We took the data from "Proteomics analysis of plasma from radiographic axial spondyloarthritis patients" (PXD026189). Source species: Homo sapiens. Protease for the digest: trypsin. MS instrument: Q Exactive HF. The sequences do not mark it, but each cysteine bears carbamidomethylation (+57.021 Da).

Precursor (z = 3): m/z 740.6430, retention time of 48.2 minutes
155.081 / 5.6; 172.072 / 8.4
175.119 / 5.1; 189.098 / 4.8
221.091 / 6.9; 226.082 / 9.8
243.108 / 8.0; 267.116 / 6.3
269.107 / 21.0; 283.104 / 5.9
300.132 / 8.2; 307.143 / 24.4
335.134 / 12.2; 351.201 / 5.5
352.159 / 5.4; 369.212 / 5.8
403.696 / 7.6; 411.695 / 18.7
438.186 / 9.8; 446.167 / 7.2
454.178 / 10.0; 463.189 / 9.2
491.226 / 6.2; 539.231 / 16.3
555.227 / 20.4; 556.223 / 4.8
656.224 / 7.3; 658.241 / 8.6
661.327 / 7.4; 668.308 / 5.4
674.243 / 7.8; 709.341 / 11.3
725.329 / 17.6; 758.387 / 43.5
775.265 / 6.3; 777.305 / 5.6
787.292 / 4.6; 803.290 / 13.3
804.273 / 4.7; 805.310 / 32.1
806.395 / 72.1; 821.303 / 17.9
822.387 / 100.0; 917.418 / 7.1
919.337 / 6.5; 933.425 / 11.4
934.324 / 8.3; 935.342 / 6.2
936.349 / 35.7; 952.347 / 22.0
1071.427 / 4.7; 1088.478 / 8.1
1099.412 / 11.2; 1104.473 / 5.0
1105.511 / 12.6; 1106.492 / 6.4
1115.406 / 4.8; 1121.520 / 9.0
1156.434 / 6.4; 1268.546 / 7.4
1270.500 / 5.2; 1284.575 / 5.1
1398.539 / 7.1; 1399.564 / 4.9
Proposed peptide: MHSMNGFMYGNQPGLTM[Oxidation]CK
Conf.: 99%
Chemical formula: C92H142N26O28S5; Precursor error: -0.8 ppm; Share of listed intensity explained: 57%; Backbone bonds with an ion: 12 of 18; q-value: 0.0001; From protein: Ceruloplasmin (CP, P00450); Protein's organism: Homo sapiens
Fragment annotation: [(307.14, "y2"), (454.18, "y3"), (555.23, "y4"), (668.31, "y5"), (725.33, "y6"), (822.39, "y7"), (411.70, "y7 2+"), (1121.52, "y10"), (1284.58, "y11"), (269.11, "b2"), (658.24, "b6"), (805.31, "b7"), (936.35, "b8"), (1099.41, "b9"), (1156.43, "b10"), (1398.54, "b12"), (491.23, "y4-CH4SO"), (758.39, "y7-CH4SO"), (933.43, "y8-NH3"), (1104.47, "y10-NH3"), (787.29, "b7-H2O"), (155.08, "int(PG)"), (172.07, "int(NG)"), (221.09, "int(YG)"), (243.11, "int(NQ)"), (300.13, "int(GNQ)"), (335.13, "int(YGN)"), (369.21, "int(PGLT)"), (463.19, "int(YGNQ)")]